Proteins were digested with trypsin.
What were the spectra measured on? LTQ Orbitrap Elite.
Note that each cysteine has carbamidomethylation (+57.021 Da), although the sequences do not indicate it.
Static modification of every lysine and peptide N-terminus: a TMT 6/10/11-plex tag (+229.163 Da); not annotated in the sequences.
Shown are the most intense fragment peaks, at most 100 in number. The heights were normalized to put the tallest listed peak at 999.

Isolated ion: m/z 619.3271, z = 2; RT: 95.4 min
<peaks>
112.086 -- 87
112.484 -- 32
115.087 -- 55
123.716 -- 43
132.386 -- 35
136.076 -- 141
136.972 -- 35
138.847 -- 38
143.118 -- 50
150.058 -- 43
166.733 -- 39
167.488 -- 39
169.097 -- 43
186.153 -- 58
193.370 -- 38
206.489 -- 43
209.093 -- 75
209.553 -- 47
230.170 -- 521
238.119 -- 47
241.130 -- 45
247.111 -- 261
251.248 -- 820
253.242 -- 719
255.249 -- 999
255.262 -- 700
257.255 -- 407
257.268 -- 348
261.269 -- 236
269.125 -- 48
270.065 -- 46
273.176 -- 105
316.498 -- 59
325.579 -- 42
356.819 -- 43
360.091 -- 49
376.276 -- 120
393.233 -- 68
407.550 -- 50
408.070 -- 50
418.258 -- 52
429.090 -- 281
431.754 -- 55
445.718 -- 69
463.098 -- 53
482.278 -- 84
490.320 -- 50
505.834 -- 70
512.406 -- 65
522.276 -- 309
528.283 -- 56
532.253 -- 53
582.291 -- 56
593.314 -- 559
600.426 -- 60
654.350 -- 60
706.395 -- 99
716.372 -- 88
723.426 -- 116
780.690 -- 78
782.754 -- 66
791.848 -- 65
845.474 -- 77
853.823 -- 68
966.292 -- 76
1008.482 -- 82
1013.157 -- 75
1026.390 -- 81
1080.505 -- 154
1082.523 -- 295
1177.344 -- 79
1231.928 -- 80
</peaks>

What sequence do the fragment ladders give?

The neutral mass calculated from the precursor m/z 619.3271 and charge 2+ is 1236.640 Da.

y ladder, starting at 19.018 for water plus a proton, read from the C-terminus:
y1 150.058: +131.040 = M
y2 247.111: +97.053 = P
y4 532.253: +285.142 = a gap (could be E + R, or V + W, in either order)
y6 716.372: +184.119 = a gap (could be A + L/I, in either order)
From the last y ion to the whole peptide (MH+): 521.27 = a gap (could be E + Y, after taking off the terminal +229.16, in either order)

b series, reading in from the N-terminus, initial value a proton (1.007):
b1 393.233: +392.226 = Y with the terminal +229.16
b2 522.276: +129.043 = E
b3 593.314: +71.038 = A
b4 706.395: +113.081 = L/I

Combined: YEAL[gap 285.142]PM. These steps give only the mass of each gap. Mass does not tell L from I, so L stands for either.

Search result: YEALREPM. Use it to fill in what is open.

RE weighs 285.144, for the gap of 285.142.
The peptide's calculated mass is 1236.638 Da.

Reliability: confident, 99%
Annotated peaks: 112.086 = Imm-R-NH3; 136.076 = Imm-Y; 150.058 = y1; 230.170 = intact tag; 247.111 = y2; 393.233 = b1; 431.754 = b5++; 522.276 = b2; 532.253 = y4; 593.314 = b3; 706.395 = b4; 716.372 = y6; 845.474 = b5-NH3